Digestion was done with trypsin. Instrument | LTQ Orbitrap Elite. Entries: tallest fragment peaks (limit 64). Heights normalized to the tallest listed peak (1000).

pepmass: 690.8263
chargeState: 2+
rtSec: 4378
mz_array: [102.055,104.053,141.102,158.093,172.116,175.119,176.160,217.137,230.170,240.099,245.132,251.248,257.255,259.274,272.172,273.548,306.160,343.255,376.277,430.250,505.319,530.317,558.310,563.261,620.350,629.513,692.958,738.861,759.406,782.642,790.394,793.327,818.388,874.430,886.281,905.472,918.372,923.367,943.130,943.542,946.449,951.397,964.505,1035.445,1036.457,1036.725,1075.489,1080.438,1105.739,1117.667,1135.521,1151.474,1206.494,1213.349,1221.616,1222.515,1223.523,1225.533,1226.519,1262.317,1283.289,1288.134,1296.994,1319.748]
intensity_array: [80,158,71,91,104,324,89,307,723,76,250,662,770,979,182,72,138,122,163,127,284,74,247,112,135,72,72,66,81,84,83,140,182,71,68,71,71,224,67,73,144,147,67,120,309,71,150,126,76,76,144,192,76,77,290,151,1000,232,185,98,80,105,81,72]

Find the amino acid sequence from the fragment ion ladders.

Converting the precursor at m/z 690.8263 (2+) to neutral mass gives 1379.638 Da.

Reading from the C-terminal end, the y series starts at water plus a proton (19.018):
y1 175.119: +156.101 = R
y2 306.160: +131.041 = M
y4 563.261: +257.101 = a gap that may be A + W, or C(+57.02) + P, or E + Q (this step gives no order)
y? 951.397: +388.136 = an unassigned stretch
y? 1080.438: +129.041 = E
From the end of the y ladder to the whole peptide (MH+): 300.21 = A with the terminal +229.16

b ions read from the N-terminal end; the starting point is a proton (1.007):
b2 430.250: +429.243 = a gap that may be A + E, after taking off the terminal +229.16 (this step gives no order)
b3 558.310: +128.060 = Q
b5 818.388: +260.078 = a gap that may be E + M (this step gives no order)
b6 946.449: +128.061 = Q
b7 1075.489: +129.040 = E
End of the b ladder to MH+ - H2O: 287.15 = a gap that may be M + R, or T + W (this step gives no order)

That gives (+229.16)-AEQ[260.078]QEMR; these steps do not settle the rest.

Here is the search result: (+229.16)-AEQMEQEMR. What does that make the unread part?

260.078 Da is ME, whose residues add up to 260.083.
Total: 1379.638 Da calculated, 1379.638 Da from the precursor.

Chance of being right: 0.99
Fragment matches: imm E (102.06) | imm M (104.05) | y1-NH3 (158.09) | y1 (175.12) | cleaved tag (230.17) | y2 (306.16) | b2 (430.25) | a3 (530.32) | b3 (558.31) | y4 (563.26) | a5 (790.39) | b5 (818.39) | b6 (946.45) | y7 (951.40) | b7 (1075.49) | y8 (1080.44)